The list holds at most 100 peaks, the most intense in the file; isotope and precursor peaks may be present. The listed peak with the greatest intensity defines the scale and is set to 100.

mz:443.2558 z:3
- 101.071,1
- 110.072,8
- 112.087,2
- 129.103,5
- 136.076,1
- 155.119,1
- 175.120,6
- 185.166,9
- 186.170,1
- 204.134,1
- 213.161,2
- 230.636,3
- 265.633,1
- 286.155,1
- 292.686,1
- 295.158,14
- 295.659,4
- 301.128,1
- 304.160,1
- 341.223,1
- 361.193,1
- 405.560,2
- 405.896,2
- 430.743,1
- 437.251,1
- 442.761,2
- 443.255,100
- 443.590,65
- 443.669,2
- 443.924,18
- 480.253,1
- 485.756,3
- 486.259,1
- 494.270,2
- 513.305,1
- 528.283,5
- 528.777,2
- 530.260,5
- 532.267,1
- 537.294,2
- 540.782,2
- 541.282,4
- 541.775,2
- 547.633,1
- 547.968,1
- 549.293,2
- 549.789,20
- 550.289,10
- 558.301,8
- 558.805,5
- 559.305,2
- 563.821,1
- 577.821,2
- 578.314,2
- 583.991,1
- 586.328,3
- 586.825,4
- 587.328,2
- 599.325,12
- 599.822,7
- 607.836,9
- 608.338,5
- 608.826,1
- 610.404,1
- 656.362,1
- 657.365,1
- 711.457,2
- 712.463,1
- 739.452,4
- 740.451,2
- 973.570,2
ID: LVQLREERER
Reliability: very high
Mods: none | Molecular formula: C55H98N20O18 | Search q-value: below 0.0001 | Protein: Chromosome partition protein Smc (smc, A0A8S0WHI2) | Neutral mass: 1326.746 Da
Annotation:
parent(3+)	443.255
parent(3+)+i	443.590
y8-NH3(2+)	549.789
parent(3+)+2i	443.924
y4(2+)	295.158
y9-NH3(2+)	599.325
y8-NH3(2+)+i	550.289
a2	185.166
y9(2+)	607.836
y8(2+)	558.301
y9-NH3(2+)+i	599.822
y1	175.120
y8(2+)+i	558.805
y9(2+)+i	608.338
int LREE	528.283
y4(2+)+i	295.659
b6	739.452
y7-NH3(2+)	485.756
y3(2+)	230.636
y8-H2O(2+)	549.293
a6	711.457
y7(2+)	494.270
y9(3+)	405.560
b2	213.161
b6+i	740.451
y9(3+)+i	405.896
y8(2+)+2i	559.305
imm. R-NH3	112.087
y7-NH3(2+)+i	486.259
imm. Q	101.071
a2+i	186.170
b5	610.404
parent-H2O(3+)	437.251
b3	341.223
y2	304.160
y2-H2O	286.155
a6+i	712.463

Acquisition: The biological material was derived from Acididesulfobacillus acetoxydans. The sample: strain: DSM 29876; material: cells; medium: anoxic basal medium with glycerol and yeast extract; time: mid-exponential phase; treatment: nitrate as electron acceptor (20 mM nitrate). The proteins had been digested by trypsin. The spectra come from Orbitrap Exploris 480, and fragmentation was by HCD.